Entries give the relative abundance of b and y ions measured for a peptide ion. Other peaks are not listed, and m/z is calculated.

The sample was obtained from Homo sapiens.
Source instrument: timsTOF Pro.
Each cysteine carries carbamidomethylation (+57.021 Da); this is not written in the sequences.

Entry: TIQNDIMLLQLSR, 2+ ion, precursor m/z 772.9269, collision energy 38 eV
'262.151','409' y2
'343.198','550' b3
'375.235','879' y3
'457.241','403' b4
'503.294','987' y4
'572.267','510' b5
'616.378','705' y5
'685.352','886' b6
'729.462','792' y6
'816.392','826' b7
'860.502','1000' y7
'929.476','638' b8
'973.586','322' y8
'1042.560','342' b9
'1088.613','946' y9
'1202.656','873' y10
'1330.715','671' y11

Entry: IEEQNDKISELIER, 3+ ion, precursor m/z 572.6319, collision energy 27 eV
'417.246','779' y3
'530.330','904' y4
'551.809','949' y9^2
'608.830','787' y10^2
'614.278','338' b5
'659.372','640' y5
'672.859','728' y11^2
'729.305','375' b6
'737.381','904' y12^2
'746.404','1000' y6
'801.902','684' y13^2
'859.488','302' y7

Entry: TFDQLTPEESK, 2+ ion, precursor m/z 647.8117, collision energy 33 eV
'249.123','547' b2
'363.187','558' y3
'364.150','674' b3
'492.209','521' b4
'492.230','237' y4
'589.283','853' y5
'605.293','421' b5
'690.330','1000' y6
'706.341','405' b6
'803.393','237' b7
'803.415','621' y7
'931.473','363' y8
'1046.500','610' y9

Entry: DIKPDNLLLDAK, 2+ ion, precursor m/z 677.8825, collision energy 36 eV
'672.429','504' y6
'786.472','1000' y7
'796.420','436' b7
'901.499','481' y8
'998.552','677' y9

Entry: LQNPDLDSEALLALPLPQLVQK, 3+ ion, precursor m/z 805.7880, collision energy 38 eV
'308.195','489' y5^2
'374.240','863' y3
'461.790','679' y8^2
'615.382','679' y5
'681.357','313' b6
'712.435','542' y6
'796.384','679' b7
'825.519','550' y7
'883.416','840' b8
'922.572','916' y8
'924.546','344' y17^2
'1012.458','412' b9
'1035.656','527' y9
'1083.495','626' b10
'1106.693','710' y10
'1196.579','191' b11
'1380.701','1000' b13

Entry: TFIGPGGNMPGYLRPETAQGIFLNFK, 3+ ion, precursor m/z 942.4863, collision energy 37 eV
'249.123','1000' b2
'294.181','636' y2
'362.207','164' b3
'408.224','600' y3
'419.229','600' b4
'521.308','386' y4
'573.303','450' b6
'630.325','743' b7
'744.367','628' b8
'760.915','622' y13^2
'875.408','557' b9
'927.499','779' y16^2
'976.025','493' y17^2
'1041.546','329' y18^2
'1153.075','757' b22^2
'1155.589','707' y21^2
'1204.115','671' y22^2
'1232.626','386' y23^2
'1289.168','586' y24^2
'1364.721','471' y12

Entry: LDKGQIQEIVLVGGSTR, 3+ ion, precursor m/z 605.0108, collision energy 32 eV
'420.220','991' y4
'477.242','578' y5
'513.285','733' b9^2
'542.293','422' b5
'576.310','741' y6
'655.377','698' b6
'689.394','638' y7
'783.436','1000' b7
'788.462','957' y8
'901.547','681' y9
'912.479','440' b8
'1025.563','741' b9
'1030.589','871' y10
'1124.631','440' b10

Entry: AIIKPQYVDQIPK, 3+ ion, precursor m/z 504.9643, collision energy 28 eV
'485.308','657' y4
'544.293','1000' y9^2
'600.335','349' y5
'608.340','452' y10^2
'664.882','524' y11^2
'699.404','108' y6
'862.467','434' y7
'990.525','530' y8

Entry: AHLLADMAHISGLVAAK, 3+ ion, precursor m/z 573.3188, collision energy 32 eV
'209.103','647' b2
'218.150','488' y2
'251.173','104' y5^2
'289.187','398' y3
'322.187','522' b3
'435.271','438' b4
'448.272','492' y9^2
'483.790','667' y10^2
'506.309','279' b5
'537.282','393' b10^2
'549.310','637' y11^2
'558.361','478' y6
'609.308','373' b12^2
'621.336','483' b6
'642.342','393' y13^2
'645.393','542' y7
'665.850','1000' b13^2
'698.884','542' y14^2
'715.385','547' b14^2
'752.376','672' b7
'755.427','299' y15^2
'758.477','453' y8
'823.413','572' b8
'895.536','279' y9
'966.573','388' y10
'1212.641','199' y12

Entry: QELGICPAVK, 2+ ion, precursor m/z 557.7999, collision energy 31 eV
'317.218','504' y3
'371.193','814' b3
'414.271','743' y4
'574.302','611' y5
'687.386','734' y6
'744.407','1000' y7
'857.491','451' y8
'986.534','203' y9

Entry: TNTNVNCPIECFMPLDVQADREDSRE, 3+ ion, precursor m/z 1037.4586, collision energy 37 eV
'431.188','646' b4
'530.257','612' b5
'602.781','204' y10^2
'644.300','599' b6
'984.433','789' y16^2
'1154.023','1000' y19^2
'1234.038','544' y20^2
'1291.059','497' y21^2
'1340.594','633' y22^2
'1397.615','408' y23^2

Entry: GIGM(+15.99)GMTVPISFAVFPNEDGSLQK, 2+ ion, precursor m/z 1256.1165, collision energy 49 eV
'388.255','667' y3
'563.232','967' b6
'664.279','1000' b7
'763.348','400' b8
'987.474','311' y9
'1134.543','633' y10
'1207.585','989' b12
'1233.611','222' y11
'1278.622','645' b13
'1524.759','456' b15

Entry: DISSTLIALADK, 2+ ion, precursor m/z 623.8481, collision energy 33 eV
'446.261','1000' y4
'517.298','778' y5
'630.382','639' y6
'730.398','889' b7
'743.466','843' y7
'931.546','907' y9
'1018.578','213' y10

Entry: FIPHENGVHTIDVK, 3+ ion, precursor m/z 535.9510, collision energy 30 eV
'246.181','611' y2
'248.139','481' b4^2
'361.208','778' y3
'556.291','475' y10^2
'575.340','506' y5
'624.820','1000' y11^2
'673.347','759' y12^2
'680.836','537' b12^2
'712.399','506' y6
'738.357','401' b6
'795.378','56' b7
'811.467','395' y7
'894.447','389' b8
'982.532','358' y9
'1111.574','321' y10